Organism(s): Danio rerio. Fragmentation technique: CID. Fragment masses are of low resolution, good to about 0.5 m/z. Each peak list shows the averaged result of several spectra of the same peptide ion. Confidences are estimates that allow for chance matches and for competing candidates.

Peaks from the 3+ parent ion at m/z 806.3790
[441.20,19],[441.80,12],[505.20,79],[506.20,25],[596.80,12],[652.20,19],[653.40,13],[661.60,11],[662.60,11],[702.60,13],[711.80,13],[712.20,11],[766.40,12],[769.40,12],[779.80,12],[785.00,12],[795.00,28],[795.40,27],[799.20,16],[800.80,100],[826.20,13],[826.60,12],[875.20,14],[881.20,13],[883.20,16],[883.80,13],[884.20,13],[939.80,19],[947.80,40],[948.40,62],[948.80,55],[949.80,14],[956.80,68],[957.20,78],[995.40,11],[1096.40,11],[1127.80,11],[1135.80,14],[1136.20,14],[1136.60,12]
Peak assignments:
mz,ion
505.20,y5+
766.40,y7+
881.20,y8+
441.20,y8++
995.40,y9+
1096.40,y10+
596.80,b11++
661.60,b12++
711.80,b13++
957.20,b17++
1136.20,b21++
947.80,b17-H2O++
652.20,y6+ or b6+
883.20,y16++ or b16++
506.20,y5+ isotope
Proposed peptides:
1. INTHVSPVC(cam)LAETNDNFPGGM(ox)K (confidence 0.90)
PTMs: carbamidomethylation on C9 and oxidation on M21 | Bonds covered: 7 of 21 | Residues whose order the peaks leave open: I1-A11, N16-F17, P18-M21